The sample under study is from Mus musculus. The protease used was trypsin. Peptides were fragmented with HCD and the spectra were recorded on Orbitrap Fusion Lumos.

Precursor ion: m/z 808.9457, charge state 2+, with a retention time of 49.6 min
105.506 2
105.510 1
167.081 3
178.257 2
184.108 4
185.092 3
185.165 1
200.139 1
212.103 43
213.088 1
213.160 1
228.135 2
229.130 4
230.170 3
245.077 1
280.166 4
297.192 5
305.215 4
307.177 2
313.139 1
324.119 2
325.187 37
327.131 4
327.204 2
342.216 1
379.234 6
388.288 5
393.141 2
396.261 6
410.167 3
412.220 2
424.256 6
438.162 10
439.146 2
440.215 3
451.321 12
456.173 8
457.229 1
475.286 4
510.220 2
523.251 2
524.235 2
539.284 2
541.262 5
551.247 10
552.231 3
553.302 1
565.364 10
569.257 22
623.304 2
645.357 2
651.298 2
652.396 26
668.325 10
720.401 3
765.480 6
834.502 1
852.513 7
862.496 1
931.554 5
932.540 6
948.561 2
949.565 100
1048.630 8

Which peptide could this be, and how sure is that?
EDPNLVPSISNK[+304.2071] [99%]

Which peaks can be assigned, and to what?
y6 949.565, int PN 212.103, int PNL 325.187, y3 652.396, b5 569.257, y1 451.321, b4-H2O 438.162, b5-H2O 551.247, y2 565.364, b6 668.325, y7 1048.630, b4 456.173, y5 852.513, int PNLV 424.256, y4 765.480, y6-NH3 932.540, y6-H2O 931.554, a5 541.262, int PN-CO 184.108, whole tag 305.215, y6²⁺ 475.286, int DPN 327.131, int DPNL 440.215, b5-NH3 552.231, int PS-H2O 167.081, int PS 185.092, int NL 228.135, b3-H2O 324.119, b4-NH3 439.146, b6-NH3 651.298, int NLV 327.204, int LV-CO 185.165, int NL-CO 200.139, int DP 213.088, b2 245.077, int LV 213.160, y5-H2O 834.502

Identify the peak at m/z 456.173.
At m/z 456.173: b4, corresponding to the first 4 residues (EDPN), charge 1+.

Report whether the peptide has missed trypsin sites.
No missed cleavages.

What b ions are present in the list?
b2, b4, b5 and b6.